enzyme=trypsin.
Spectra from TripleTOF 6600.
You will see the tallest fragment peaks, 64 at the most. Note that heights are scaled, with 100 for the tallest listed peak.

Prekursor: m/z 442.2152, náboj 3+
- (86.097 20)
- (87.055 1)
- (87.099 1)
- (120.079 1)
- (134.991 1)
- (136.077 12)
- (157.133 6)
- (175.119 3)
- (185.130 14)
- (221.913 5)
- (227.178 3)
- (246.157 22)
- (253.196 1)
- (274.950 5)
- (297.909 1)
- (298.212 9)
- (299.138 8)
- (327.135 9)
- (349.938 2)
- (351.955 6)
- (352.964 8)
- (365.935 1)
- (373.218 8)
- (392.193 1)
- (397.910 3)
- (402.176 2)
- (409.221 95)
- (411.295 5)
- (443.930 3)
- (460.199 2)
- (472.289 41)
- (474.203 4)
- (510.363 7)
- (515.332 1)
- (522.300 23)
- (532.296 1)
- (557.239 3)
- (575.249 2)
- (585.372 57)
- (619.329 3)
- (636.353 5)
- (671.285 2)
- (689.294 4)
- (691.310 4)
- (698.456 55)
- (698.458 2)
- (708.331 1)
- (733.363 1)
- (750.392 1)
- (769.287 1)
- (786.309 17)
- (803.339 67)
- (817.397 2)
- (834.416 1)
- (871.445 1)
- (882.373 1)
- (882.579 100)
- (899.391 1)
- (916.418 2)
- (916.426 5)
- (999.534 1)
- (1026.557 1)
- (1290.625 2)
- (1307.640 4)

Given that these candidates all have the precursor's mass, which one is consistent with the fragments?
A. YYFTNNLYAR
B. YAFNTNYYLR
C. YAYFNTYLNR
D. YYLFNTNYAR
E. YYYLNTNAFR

Answer: A
Matched b and y ions by option: 12 for A, 1 for B, 1 for C, 5 for D and 2 for E.

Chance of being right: 0.99
Annotated peaks: 175.119 (y1); 246.157 (y2); 409.221 (y3); 522.300 (y4); 636.353 (y5); 750.392 (y6); 327.135 (b2); 474.203 (b3); 575.249 (b4); 689.294 (b5); 803.339 (b6); 916.418 (b7); 392.193 (y3-NH3); 733.363 (y6-NH3); 834.416 (y7-NH3); 557.239 (b4-H2O); 671.285 (b5-H2O); 786.309 (b6-NH3); 899.391 (b7-NH3); 299.138 (a2); 86.097 (imm L/I); 87.055 (imm N); 120.079 (imm F); 136.077 (imm Y); 87.099 (imm L/I 13C)
Looks chimeric with: ALLLVTPR [z=2] - 185.130 (b2); 298.212 (b3); 373.218 (y3); 411.295 (b4); 472.289 (y4); 510.363 (b5); 585.372 (y5); 698.458 (y6)